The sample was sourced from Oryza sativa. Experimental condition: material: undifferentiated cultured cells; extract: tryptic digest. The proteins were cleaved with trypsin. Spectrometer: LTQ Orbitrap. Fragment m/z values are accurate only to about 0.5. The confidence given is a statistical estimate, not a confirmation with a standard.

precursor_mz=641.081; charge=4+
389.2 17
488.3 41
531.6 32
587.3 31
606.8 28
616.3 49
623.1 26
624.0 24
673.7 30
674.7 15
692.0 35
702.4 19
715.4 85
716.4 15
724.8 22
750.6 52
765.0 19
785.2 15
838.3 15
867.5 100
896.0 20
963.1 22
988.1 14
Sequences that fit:
#1 ITDEFTGAGAVGQVC[Carbamidomethyl]QVIGAVVDVR | 90%
Theoretical neutral mass: 2560.2955 Da | Explained intensity: 53% | Backbone bonds with an ion: 7 of 24 | Neutral mass: 2560.295 Da | Residues the ladder does not order: I1-V11, G12-V14, C15-V17, G19-A20, D23-R25
Interpreted peaks: 389.2 = y3; 488.3 = y4; 587.3 = y5; 715.4 = y7; 750.6 = y14^2+; 673.7 = b14^2+; 867.5 = b17^2+; 988.1 = b20^2+; 716.4 = y7 iso1